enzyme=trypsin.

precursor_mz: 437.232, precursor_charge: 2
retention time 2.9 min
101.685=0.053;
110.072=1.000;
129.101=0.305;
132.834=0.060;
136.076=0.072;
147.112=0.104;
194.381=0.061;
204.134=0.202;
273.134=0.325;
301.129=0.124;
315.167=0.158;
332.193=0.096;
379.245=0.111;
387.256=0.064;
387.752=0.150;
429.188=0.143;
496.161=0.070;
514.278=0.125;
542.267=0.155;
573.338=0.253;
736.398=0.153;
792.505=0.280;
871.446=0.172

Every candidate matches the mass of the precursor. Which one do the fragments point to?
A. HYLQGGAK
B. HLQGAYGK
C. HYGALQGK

(C)
Series b and y, matched ions: 6 for A, 3 for B and 8 for C.

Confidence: confident
Interpreted peaks:
* 110.072 = immonium H
* 273.134 = a2
* 129.101 = y1-H2O
* 573.338 = y6
* 204.134 = y2
* 315.167 = y3-NH3
* 542.267 = b5
* 736.398 = y7
* 429.188 = b4
* 514.278 = a5
* 301.129 = b2
* 147.112 = y1
* 332.193 = y3
* 136.076 = immonium Y